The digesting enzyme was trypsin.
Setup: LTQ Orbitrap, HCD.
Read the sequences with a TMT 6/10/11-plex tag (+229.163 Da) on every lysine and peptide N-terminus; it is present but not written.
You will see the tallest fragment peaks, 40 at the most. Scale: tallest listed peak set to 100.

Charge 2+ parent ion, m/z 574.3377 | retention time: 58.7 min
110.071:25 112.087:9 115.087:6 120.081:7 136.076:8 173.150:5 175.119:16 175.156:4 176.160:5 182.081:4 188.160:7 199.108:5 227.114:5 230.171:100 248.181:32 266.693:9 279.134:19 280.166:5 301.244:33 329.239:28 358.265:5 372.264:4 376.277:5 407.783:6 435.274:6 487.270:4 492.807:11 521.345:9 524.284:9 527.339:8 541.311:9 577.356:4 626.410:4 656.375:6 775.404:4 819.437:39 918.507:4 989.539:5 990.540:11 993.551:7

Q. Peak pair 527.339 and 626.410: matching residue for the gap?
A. The step is 99.071; valine (V) has residue mass 99.068 and matches it.

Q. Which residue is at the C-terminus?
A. Tyrosine (Y)

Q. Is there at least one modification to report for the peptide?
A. None to report.

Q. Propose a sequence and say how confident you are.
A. VPTVSRPY
Conf.: firm

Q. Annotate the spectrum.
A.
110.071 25 ?
112.087 9 imm(R-NH3)
115.087 6 ?
120.081 7 ?
136.076 8 imm(Y)
173.150 5 ?
175.119 16 ?
175.156 4 ?
176.160 5 ?
182.081 4 y(1)
188.160 7 ?
199.108 5 ?
227.114 5 ?
230.171 100 tag ion
248.181 32 ?
266.693 9 ?
279.134 19 y(2)
280.166 5 ?
301.244 33 a(1)
329.239 28 b(1)
358.265 5 ?
372.264 4 ?
376.277 5 ?
407.783 6 ?
435.274 6 b(6)(2+)
487.270 4 ?
492.807 11 ?
521.345 9 ?
524.284 9 ?
527.339 8 b(3)
541.311 9 int PTVSR
577.356 4 ?
626.410 4 b(4)
656.375 6 ?
775.404 4 ?
819.437 39 y(7)
918.507 4 ?
989.539 5 ?
990.540 11 ?
993.551 7 ?

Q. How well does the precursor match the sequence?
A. The calculated m/z comes out at 574.3373, for an error of +0.7 ppm.